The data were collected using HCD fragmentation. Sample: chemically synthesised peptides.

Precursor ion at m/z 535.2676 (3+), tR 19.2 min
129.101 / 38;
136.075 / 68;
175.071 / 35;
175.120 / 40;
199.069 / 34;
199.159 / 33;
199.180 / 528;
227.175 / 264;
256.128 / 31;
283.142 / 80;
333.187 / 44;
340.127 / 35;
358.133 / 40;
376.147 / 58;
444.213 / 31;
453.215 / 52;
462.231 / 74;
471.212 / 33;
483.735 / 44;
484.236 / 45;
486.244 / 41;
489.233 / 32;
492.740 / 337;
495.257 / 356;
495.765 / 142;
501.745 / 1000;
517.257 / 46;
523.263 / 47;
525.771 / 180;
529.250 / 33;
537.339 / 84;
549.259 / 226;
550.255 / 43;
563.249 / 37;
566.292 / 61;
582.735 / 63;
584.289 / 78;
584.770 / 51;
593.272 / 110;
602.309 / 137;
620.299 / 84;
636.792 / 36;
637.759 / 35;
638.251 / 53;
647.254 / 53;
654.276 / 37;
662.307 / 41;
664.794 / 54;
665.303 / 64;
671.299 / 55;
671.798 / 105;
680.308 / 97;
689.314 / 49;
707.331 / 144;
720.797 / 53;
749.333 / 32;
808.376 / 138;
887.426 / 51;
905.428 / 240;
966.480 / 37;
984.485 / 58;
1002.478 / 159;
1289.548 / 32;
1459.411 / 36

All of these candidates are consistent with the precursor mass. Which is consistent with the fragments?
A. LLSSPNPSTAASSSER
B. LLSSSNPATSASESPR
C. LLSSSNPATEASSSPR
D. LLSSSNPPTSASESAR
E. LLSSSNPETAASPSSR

Candidate D: LLSSSNPPTSASESAR. Matched b and y ions by option: 5 for A, 8 for B, 8 for C, 15 for D and 8 for E.

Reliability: very strong
Peak labels: int(SS) 175.071, y1+ 175.120, a2+ 199.180, b2+ 227.175, y3+ 333.187, int(SSSN) 376.147, y4-H2O+ 444.213, y9++ 453.215, y4+ 462.231, y10-H2O++ 492.740, y10++ 501.745, y5+ 549.259, y11-NH3++ 550.255, y12-H2O++ 593.272, b6+ 602.309, y6+ 620.299, y13-H2O++ 636.792, y14-H2O++ 680.308, y14++ 689.314, y7+ 707.331, y8+ 808.376, y9-H2O+ 887.426, y9+ 905.428, b10-H2O+ 966.480, b10+ 984.485, y10+ 1002.478